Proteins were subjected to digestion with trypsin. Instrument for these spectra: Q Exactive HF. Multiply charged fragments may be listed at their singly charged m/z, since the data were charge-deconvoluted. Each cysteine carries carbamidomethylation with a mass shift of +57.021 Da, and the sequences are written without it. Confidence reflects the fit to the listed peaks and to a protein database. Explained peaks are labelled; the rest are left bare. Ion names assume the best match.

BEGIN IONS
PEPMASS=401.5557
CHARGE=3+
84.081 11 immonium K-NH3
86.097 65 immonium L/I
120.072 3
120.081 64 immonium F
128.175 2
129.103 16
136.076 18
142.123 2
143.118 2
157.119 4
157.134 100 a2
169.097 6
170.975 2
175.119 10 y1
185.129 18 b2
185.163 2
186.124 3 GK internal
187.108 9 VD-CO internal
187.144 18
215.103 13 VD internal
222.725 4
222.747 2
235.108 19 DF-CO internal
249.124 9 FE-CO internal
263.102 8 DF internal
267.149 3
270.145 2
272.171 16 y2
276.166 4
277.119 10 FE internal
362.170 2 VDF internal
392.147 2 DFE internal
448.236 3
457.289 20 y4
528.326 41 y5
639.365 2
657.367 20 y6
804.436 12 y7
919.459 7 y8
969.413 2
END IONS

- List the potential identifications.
    AIVDFEAGKPR, high